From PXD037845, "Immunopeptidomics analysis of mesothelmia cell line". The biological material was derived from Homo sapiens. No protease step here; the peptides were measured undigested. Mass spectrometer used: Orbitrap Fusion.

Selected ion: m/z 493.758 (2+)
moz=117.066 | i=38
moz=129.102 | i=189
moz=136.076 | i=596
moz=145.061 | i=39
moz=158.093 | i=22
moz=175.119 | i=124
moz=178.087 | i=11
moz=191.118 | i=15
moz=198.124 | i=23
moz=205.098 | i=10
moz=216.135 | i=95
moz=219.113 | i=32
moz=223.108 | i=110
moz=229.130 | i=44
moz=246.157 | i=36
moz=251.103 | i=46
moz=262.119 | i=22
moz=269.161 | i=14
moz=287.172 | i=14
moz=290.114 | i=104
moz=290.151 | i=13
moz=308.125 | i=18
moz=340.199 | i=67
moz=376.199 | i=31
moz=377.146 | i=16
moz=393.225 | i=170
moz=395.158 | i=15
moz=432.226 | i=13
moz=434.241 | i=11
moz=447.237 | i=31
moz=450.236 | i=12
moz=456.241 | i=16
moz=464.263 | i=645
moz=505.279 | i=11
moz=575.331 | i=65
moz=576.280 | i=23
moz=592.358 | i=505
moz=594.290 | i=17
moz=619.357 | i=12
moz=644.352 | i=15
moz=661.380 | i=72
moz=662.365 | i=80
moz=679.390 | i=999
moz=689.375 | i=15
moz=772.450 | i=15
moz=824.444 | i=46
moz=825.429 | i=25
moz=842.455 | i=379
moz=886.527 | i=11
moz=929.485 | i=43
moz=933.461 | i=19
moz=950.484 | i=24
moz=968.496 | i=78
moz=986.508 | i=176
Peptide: GSYSKAFAR - high
PTMs: none; Chemical formula: C44H67N13O13; Cleavages seen: 8 of 8; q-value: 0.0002; Source protein: RNA polymerase II-associated protein 3 (RPAP3, Q9H6T3); Location: 347-355; Organism: Homo sapiens; Neutral mass: 985.501 Da
Ions assigned:
moz=117.066 | i=38 | assignment=a2
moz=129.102 | i=189 | assignment=?
moz=136.076 | i=596 | assignment=imm(Y)
moz=145.061 | i=39 | assignment=b2
moz=158.093 | i=22 | assignment=y1-NH3
moz=175.119 | i=124 | assignment=y1
moz=178.087 | i=11 | assignment=?
moz=191.118 | i=15 | assignment=internal AF-CO
moz=198.124 | i=23 | assignment=internal SK-H2O
moz=205.098 | i=10 | assignment=?
moz=216.135 | i=95 | assignment=internal SK
moz=219.113 | i=32 | assignment=internal AF
moz=223.108 | i=110 | assignment=internal SY-CO
moz=229.130 | i=44 | assignment=y2-NH3
moz=246.157 | i=36 | assignment=y2
moz=251.103 | i=46 | assignment=internal SY
moz=262.119 | i=22 | assignment=?
moz=269.161 | i=14 | assignment=internal SKA-H2O
moz=287.172 | i=14 | assignment=internal SKA
moz=290.114 | i=104 | assignment=b3-H2O
moz=290.151 | i=13 | assignment=internal AFA
moz=308.125 | i=18 | assignment=b3
moz=340.199 | i=67 | assignment=y6²⁺
moz=376.199 | i=31 | assignment=y3-NH3
moz=377.146 | i=16 | assignment=b4-H2O
moz=393.225 | i=170 | assignment=y3
moz=395.158 | i=15 | assignment=b4
moz=432.226 | i=13 | assignment=?
moz=434.241 | i=11 | assignment=internal SKAF
moz=447.237 | i=31 | assignment=y4-NH3
moz=450.236 | i=12 | assignment=internal YSKA
moz=456.241 | i=16 | assignment=y8-H2O²⁺
moz=464.263 | i=645 | assignment=y4
moz=505.279 | i=11 | assignment=?
moz=575.331 | i=65 | assignment=y5-NH3
moz=576.280 | i=23 | assignment=b6-H2O
moz=592.358 | i=505 | assignment=y5
moz=594.290 | i=17 | assignment=b6
moz=619.357 | i=12 | assignment=?
moz=644.352 | i=15 | assignment=?
moz=661.380 | i=72 | assignment=y6-H2O
moz=662.365 | i=80 | assignment=y6-NH3
moz=679.390 | i=999 | assignment=y6
moz=689.375 | i=15 | assignment=?
moz=772.450 | i=15 | assignment=?
moz=824.444 | i=46 | assignment=y7-H2O
moz=825.429 | i=25 | assignment=y7-NH3
moz=842.455 | i=379 | assignment=y7
moz=886.527 | i=11 | assignment=?
moz=929.485 | i=43 | assignment=y8
moz=933.461 | i=19 | assignment=?
moz=950.484 | i=24 | assignment=?
moz=968.496 | i=78 | assignment=?
moz=986.508 | i=176 | assignment=p